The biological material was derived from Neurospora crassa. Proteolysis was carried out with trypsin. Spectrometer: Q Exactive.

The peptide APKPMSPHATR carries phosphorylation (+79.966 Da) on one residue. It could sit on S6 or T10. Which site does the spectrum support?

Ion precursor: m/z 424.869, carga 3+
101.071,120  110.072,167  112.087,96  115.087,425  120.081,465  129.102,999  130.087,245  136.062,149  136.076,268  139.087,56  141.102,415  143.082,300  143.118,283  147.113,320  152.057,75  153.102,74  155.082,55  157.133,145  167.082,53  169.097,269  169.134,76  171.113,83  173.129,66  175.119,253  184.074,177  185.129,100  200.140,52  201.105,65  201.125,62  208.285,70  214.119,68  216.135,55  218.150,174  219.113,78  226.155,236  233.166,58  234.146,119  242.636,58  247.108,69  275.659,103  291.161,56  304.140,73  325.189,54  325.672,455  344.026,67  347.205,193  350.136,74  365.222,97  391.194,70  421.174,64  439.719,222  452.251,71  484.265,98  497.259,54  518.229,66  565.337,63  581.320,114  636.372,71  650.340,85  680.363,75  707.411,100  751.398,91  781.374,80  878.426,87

The site is S6: APKPMS(ph)PHATR. The modification must be on S6, not on T10, to fit y3 at 347.205, y4 at 484.265 and y5 at 581.320.

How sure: 0.99
Explained peaks: 110.072 -> imm(H), 112.087 -> imm(R-NH3), 141.102 -> a2, 169.097 -> b2, 175.119 -> y1, 242.636 -> y4++, 291.161 -> y5++, 325.672 -> y6-H3PO4++, 347.205 -> y3, 391.194 -> y7-H3PO4++, 439.719 -> y8-H3PO4++, 484.265 -> y4, 581.320 -> y5, 650.340 -> y6-H3PO4, 781.374 -> y7-H3PO4, 878.426 -> y8-H3PO4